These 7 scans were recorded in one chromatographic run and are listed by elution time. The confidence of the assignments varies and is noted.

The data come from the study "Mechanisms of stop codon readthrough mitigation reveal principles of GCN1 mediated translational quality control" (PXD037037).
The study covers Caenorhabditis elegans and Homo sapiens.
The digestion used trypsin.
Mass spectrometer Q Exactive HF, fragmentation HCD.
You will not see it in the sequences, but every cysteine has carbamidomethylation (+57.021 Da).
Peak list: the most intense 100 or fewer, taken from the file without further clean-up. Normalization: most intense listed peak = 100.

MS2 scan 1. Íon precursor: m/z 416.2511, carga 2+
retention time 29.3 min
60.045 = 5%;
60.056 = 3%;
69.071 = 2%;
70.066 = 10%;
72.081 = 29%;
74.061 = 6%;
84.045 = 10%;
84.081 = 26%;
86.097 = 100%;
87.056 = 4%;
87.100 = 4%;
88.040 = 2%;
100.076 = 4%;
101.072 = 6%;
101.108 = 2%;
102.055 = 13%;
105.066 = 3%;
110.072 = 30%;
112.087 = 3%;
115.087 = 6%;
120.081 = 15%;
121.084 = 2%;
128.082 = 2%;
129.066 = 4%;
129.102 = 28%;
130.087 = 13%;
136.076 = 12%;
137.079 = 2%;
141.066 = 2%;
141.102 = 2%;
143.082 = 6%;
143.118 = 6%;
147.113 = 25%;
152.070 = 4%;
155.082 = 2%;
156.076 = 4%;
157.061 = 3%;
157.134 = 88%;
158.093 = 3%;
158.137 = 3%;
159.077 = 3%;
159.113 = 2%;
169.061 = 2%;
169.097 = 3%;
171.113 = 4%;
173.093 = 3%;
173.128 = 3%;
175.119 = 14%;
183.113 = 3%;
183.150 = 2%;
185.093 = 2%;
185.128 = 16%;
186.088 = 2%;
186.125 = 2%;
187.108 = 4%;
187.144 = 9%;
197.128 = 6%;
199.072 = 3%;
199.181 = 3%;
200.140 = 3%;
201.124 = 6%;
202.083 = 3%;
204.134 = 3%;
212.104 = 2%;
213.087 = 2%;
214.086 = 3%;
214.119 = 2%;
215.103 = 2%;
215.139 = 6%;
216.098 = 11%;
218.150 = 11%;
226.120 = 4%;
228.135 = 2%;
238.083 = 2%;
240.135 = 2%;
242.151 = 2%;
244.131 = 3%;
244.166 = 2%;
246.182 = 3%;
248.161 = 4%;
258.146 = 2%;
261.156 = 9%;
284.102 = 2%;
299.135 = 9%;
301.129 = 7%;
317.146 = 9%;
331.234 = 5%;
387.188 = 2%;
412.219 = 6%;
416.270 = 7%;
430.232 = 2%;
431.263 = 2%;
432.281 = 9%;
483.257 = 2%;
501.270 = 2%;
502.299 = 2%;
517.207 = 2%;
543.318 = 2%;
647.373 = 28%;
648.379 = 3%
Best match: AISQTLAK, probability 0.75
Observed mass: 830.488 Da
Peak annotations: 86.10 [Imm-L/I] | 157.13 [a2] | 129.10 [y1-H2O] | 647.37 [y6] | 84.08 [Imm-K-NH3] | 147.11 [y1] | 185.13 [b2] | 130.09 [y1-NH3] | 216.10 [internal SQ] | 218.15 [y2] | 84.05 [Imm-Q-NH3] | 317.15 [internal SQT] | 299.14 [internal SQT-H2O] | 187.14 [internal TL-CO] | 432.28 [y4] | 215.14 [internal TL] | 201.12 [y2-NH3] | 74.06 [Imm-T] | 101.07 [Imm-Q] | 197.13 [internal TL-H2O] | 331.23 [y3] | 60.05 [Imm-S] | 87.10 [Imm-L/I iso1] | 648.38 [y6 iso1] | 158.14 [a2 iso1] | 200.14 [y2-H2O] | 244.17 [a3] | 430.23 [internal ISQT] | 483.26 [b5-H2O] | 543.32 [y5-NH3] | 101.11 [Imm-K] | 501.27 [b5]

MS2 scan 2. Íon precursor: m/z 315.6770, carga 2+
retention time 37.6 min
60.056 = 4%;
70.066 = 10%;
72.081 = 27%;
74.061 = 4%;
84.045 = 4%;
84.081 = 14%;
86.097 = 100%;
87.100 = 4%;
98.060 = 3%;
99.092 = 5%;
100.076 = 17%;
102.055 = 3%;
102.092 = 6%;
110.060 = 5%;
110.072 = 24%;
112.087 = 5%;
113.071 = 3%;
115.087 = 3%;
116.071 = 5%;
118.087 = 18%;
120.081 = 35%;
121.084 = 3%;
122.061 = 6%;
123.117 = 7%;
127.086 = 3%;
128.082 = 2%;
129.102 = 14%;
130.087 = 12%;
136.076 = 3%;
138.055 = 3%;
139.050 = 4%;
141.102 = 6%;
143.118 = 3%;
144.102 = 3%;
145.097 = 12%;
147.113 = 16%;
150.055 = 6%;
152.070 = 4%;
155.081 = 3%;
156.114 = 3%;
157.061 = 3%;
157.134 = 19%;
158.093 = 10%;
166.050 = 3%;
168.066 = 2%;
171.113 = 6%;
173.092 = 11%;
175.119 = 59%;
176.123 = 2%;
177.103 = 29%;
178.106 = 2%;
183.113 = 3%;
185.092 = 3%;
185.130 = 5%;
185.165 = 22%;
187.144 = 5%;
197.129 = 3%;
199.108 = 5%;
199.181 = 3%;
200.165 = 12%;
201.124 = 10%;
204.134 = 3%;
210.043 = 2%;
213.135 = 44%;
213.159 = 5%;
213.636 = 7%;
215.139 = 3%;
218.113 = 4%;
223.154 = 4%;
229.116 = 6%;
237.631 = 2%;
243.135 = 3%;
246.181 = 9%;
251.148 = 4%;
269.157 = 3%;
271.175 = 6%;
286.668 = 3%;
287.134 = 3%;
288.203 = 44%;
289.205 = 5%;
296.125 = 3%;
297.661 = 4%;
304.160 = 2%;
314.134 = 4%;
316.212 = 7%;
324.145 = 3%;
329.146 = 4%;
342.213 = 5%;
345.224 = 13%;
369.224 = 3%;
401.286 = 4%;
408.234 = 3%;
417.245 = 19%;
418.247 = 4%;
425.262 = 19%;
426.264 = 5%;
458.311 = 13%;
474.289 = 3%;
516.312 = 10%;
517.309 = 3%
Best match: not identified
Observed mass: 629.339 Da

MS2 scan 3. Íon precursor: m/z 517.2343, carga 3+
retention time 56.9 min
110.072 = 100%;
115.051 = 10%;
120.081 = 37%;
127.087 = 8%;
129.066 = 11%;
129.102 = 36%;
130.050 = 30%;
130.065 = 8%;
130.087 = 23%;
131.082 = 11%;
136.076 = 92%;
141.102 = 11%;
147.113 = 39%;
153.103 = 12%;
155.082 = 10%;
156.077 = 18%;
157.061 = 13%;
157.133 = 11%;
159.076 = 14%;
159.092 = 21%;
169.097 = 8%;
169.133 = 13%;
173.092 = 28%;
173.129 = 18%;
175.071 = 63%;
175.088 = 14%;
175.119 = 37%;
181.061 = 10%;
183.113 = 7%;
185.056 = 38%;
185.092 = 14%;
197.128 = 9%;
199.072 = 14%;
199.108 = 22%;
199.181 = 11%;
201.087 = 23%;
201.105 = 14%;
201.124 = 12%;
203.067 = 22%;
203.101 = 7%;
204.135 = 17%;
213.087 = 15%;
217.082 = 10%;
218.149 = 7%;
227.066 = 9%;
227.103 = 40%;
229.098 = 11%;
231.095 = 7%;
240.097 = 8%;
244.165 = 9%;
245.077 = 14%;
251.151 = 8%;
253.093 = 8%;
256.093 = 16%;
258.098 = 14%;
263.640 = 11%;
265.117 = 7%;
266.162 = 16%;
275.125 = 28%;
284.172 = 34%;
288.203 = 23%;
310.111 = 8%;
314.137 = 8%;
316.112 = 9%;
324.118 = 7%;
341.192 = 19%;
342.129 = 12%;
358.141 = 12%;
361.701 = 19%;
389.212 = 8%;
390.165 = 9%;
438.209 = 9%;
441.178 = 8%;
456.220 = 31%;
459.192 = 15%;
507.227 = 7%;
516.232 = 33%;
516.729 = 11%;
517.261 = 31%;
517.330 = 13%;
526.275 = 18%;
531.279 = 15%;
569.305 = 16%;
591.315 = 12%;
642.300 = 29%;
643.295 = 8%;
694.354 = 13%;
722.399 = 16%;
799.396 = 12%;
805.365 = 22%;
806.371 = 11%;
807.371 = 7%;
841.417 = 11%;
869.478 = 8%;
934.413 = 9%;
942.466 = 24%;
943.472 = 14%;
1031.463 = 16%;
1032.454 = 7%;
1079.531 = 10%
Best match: not identified
Observed mass: 1548.681 Da

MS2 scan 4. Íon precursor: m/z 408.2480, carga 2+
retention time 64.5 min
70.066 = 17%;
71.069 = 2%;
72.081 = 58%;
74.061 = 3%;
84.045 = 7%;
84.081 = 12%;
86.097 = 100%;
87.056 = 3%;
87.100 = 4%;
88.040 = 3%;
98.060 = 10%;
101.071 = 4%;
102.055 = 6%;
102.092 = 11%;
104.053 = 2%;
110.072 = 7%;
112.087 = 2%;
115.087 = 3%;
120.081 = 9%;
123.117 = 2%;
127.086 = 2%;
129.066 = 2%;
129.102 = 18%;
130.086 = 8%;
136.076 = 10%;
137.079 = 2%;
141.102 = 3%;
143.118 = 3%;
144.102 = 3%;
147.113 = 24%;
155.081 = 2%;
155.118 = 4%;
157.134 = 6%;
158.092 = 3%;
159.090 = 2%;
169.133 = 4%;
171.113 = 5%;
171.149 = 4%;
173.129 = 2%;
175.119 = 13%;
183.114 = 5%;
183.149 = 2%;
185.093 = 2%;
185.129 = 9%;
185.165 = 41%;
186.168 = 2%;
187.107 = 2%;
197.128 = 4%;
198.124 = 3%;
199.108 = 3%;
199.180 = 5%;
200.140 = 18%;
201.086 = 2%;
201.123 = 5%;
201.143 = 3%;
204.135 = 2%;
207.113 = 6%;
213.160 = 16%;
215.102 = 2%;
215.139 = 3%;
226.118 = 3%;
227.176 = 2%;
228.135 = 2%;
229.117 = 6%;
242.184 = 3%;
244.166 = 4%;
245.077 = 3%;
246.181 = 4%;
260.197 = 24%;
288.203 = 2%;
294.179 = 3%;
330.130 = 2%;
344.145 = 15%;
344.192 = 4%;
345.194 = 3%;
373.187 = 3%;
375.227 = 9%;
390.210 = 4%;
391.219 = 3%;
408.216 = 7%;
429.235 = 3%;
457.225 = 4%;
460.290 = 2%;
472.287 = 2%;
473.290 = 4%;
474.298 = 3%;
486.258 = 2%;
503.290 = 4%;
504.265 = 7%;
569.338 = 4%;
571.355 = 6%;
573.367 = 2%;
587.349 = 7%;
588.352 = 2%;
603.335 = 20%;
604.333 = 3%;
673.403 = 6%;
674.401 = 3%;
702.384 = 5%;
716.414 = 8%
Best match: VLVEDLK, probability 0.95
Calculated monoisotopic mass: 814.4800 Da
Protein's organism: Caenorhabditis elegans
Observed mass: 814.481 Da
Peak annotations: 86.10 [Imm-L/I] | 72.08 [Imm-V] | 185.17 [a2] | 147.11 [y1] | 260.20 [y2] | 603.34 [y5] | 129.10 [y1-H2O] | 213.16 [b2] | 344.15 [internal VED] | 84.08 [Imm-K-NH3] | 375.23 [y3] | 130.09 [y1-NH3] | 716.41 [y6] | 504.27 [y4] | 84.05 [Imm-E-H2O] | 102.06 [Imm-E] | 229.12 [internal VE] | 201.12 [internal VE-CO] | 87.10 [Imm-L/I iso1] | 88.04 [Imm-D] | 245.08 [internal ED] | 604.33 [y5 iso1] | 242.18 [y2-H2O] | 486.26 [y4-H2O] | 186.17 [a2 iso1]

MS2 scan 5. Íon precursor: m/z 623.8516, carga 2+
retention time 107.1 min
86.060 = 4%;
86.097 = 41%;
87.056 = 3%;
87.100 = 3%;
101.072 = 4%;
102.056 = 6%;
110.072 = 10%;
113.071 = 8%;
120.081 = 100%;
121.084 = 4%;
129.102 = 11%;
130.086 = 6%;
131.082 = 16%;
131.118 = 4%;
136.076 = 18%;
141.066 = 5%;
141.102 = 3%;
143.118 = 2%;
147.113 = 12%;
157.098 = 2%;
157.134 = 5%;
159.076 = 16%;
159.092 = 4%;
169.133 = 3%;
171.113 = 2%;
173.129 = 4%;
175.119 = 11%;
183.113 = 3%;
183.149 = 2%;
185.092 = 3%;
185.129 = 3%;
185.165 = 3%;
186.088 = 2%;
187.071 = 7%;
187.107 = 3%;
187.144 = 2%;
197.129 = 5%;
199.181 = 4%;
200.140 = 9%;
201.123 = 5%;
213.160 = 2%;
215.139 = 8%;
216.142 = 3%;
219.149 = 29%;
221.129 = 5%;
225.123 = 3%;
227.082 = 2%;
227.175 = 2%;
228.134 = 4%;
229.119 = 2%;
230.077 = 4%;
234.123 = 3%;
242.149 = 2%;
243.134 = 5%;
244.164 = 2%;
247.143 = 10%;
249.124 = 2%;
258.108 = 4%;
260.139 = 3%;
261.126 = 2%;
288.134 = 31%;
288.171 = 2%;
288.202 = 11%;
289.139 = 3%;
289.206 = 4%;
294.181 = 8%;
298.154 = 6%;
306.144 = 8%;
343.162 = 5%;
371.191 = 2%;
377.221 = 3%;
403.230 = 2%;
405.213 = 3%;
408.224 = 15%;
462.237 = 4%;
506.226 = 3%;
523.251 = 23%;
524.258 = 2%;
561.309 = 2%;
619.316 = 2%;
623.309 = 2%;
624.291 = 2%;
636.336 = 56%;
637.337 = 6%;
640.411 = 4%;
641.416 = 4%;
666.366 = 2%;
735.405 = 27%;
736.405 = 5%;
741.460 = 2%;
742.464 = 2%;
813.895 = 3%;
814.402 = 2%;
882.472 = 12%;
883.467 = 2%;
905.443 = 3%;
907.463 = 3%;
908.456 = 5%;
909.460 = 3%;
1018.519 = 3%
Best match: unidentified
Observed mass: 1245.689 Da

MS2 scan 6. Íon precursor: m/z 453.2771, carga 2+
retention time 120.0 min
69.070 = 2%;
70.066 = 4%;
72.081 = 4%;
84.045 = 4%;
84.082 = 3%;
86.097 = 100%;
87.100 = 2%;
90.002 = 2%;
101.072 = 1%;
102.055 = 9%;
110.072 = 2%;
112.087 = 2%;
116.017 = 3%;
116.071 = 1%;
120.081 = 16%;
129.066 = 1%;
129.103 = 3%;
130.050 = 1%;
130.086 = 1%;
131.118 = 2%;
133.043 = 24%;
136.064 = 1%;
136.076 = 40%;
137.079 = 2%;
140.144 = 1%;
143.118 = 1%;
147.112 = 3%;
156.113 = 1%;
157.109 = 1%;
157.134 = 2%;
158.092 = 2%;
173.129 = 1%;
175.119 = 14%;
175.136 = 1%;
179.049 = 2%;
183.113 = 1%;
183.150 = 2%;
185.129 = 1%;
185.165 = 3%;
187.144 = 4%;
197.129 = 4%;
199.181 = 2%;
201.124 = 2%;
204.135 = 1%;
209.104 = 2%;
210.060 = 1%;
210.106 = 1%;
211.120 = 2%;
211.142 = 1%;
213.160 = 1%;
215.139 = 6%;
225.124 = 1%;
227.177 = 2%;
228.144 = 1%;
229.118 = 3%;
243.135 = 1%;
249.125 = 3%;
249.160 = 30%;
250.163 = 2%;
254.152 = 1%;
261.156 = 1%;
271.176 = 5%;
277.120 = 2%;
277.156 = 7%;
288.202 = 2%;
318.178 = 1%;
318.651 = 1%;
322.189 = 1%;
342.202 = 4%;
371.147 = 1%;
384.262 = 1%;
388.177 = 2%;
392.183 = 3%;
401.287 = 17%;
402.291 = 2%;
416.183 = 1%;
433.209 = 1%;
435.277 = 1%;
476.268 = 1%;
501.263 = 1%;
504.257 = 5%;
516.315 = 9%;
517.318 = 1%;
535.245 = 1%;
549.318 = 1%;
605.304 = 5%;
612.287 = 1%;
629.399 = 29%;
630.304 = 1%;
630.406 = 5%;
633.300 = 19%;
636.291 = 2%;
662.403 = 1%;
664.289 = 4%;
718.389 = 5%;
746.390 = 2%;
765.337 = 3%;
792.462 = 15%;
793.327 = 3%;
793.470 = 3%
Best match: IYLDLIR, probability 0.95
Calculated monoisotopic mass: 904.5382 Da
Observed mass: 904.540 Da
Peak annotations: 86.10 [Imm-L/I] | 136.08 [Imm-Y] | 249.16 [a2] | 629.40 [y5] | 401.29 [y3] | 792.46 [y6] | 175.12 [y1] | 516.32 [y4] | 277.16 [b2] | 630.41 [y5 iso1] | 271.18 [y2-NH3] | 342.20 [internal LDL] | 229.12 [internal LD] | 793.47 [y6 iso1] | 392.18 [internal YLD] | 87.10 [Imm-L/I iso1] | 250.16 [a2 iso1] | 112.09 [Imm-R-NH3] | 199.18 [internal LI-CO] | 288.20 [y2] | 402.29 [y3 iso1] | 158.09 [y1-NH3] | 227.18 [internal LI] | 137.08 [Imm-Y iso1] | 201.12 [internal LD-CO] | 384.26 [y3-NH3] | 517.32 [y4 iso1] | 157.11 [y1-H2O]

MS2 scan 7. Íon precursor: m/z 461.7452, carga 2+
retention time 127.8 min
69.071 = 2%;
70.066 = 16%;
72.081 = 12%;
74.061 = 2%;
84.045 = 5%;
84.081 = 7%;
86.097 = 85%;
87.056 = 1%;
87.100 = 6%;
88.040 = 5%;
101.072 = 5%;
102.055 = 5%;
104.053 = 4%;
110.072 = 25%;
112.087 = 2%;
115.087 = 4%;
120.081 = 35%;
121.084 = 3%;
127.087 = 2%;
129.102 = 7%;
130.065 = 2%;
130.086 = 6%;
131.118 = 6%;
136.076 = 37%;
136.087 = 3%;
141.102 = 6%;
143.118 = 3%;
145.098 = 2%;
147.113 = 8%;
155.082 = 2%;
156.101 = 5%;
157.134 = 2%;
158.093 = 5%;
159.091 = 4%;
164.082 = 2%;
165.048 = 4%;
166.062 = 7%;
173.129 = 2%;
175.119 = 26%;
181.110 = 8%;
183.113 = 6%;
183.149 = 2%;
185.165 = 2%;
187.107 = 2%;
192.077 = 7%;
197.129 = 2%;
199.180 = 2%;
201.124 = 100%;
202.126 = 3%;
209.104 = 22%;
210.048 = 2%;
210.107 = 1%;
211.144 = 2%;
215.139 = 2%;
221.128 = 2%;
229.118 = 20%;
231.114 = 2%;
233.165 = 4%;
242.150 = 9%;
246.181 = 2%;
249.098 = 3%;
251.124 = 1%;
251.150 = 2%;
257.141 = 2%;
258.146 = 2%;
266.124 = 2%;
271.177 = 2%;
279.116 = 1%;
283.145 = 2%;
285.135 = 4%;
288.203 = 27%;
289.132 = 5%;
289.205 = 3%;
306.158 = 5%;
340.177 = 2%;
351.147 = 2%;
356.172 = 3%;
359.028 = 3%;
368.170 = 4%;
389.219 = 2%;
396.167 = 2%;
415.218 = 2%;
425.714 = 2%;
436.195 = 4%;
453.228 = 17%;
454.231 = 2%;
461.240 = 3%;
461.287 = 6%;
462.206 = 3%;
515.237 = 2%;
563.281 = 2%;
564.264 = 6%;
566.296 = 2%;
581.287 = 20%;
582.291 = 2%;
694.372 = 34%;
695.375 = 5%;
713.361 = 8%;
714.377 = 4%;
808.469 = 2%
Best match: DILQFMR, probability 0.80
Observed mass: 921.476 Da
Peak annotations: 201.12 [a2] | 86.10 [Imm-L/I] | 120.08 [Imm-F] | 694.37 [y5] | 175.12 [y1] | 581.29 [y4] | 229.12 [b2] | 453.23 [y3] | 242.15 [internal LQ] | 564.26 [y4-NH3] | 87.10 [Imm-L/I iso1] | 695.38 [y5 iso1] | 84.05 [Imm-Q-NH3] | 306.16 [y2] | 88.04 [a1] | 158.09 [y1-NH3] | 101.07 [Imm-Q] | 289.13 [y2-NH3] | 104.05 [Imm-M] | 202.13 [a2 iso1] | 121.08 [Imm-F iso1] | 389.22 [internal LQF] | 112.09 [Imm-R-NH3] | 582.29 [y4 iso1] | 454.23 [y3 iso1] | 279.12 [internal FM] | 251.12 [internal FM-CO]